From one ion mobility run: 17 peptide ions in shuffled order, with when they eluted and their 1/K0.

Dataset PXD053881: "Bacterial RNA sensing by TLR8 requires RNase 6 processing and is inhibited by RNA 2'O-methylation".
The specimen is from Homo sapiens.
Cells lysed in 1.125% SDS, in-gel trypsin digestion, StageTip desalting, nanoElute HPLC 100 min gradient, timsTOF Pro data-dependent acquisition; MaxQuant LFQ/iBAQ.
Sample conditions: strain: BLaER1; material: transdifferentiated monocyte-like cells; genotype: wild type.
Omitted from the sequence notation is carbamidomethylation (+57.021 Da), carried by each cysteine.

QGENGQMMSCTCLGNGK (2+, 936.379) RT 26.9 min; 1/K0 = 1.081
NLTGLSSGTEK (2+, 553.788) RT 15.7 min; 1/K0 = 0.876
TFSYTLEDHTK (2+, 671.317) RT 28.0 min; 1/K0 = 0.961
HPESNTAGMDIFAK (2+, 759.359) RT 35.9 min; 1/K0 = 1.026
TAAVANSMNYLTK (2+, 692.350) RT 41.4 min; 1/K0 = 0.956
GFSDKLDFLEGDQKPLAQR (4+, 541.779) RT 63.9 min; 1/K0 = 0.787
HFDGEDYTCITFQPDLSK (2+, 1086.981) RT 66.4 min; 1/K0 = 1.179
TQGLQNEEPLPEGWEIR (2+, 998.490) RT 69.4 min; 1/K0 = 1.147
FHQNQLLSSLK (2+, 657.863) RT 36.8 min; 1/K0 = 0.969
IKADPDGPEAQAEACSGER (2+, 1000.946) RT 19.8 min; 1/K0 = 1.131
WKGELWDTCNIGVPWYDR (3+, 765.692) RT 79.7 min; 1/K0 = 0.911
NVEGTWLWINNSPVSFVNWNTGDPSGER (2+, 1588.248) RT 91.3 min; 1/K0 = 1.438
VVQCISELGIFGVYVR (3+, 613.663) RT 86.6 min; 1/K0 = 0.909
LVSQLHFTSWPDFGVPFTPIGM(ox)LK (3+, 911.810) RT 89.5 min; 1/K0 = 0.992
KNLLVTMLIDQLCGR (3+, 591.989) RT 88.2 min; 1/K0 = 0.832
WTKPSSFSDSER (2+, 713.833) RT 19.6 min; 1/K0 = 0.986
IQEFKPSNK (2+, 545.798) RT 8.0 min; 1/K0 = 0.867